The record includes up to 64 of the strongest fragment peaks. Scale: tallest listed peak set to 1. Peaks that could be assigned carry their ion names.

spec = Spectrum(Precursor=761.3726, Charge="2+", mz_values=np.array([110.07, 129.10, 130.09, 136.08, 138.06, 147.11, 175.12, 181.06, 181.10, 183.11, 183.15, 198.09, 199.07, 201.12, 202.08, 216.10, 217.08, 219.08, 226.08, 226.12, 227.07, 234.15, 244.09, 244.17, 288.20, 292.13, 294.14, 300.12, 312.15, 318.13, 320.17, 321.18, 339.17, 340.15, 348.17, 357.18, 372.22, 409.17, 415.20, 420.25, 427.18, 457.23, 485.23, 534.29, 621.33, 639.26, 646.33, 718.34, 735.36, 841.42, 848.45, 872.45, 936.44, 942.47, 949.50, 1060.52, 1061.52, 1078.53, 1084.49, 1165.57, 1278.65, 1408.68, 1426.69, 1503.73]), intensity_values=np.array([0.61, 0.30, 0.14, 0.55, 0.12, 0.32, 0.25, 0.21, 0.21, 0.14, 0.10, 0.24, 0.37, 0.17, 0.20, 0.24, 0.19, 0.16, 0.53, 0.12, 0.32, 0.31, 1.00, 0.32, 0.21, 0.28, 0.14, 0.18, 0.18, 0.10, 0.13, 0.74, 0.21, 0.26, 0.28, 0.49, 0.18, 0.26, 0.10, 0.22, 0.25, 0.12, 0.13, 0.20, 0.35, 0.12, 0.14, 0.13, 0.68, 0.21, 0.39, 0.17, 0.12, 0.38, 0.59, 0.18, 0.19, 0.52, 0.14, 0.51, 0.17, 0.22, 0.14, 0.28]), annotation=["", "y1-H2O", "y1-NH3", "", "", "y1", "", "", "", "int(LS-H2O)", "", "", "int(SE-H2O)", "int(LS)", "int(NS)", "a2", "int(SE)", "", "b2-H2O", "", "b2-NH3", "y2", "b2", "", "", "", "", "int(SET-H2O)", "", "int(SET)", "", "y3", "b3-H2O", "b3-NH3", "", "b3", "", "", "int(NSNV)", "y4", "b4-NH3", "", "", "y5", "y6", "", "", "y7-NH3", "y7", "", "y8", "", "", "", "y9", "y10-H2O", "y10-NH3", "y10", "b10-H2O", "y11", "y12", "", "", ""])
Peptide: QDLSETLNSNVSSK [firm]
Elemental formula: C61H104N18O27; Monoisotopic mass: 1520.7318 Da; Explained intensity: 62%; Bonds covered: 12 of 13; Neutral mass: 1520.731 Da; Order not shown by the fragments: Q1-D2

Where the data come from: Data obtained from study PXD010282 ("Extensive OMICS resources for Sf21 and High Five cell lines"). Species listed for the study: Spodoptera frugiperda and Trichoplusia ni. Sample conditions: strain: Sf21; material: cells; extract: tryptic peptides, high pH reversed-phase prefractionated; method: MaxQuant Andromeda peak list, HCD FTMS. Protein cleavage by trypsin. Fragments with a clear isotope pattern were recalculated as singly charged ions.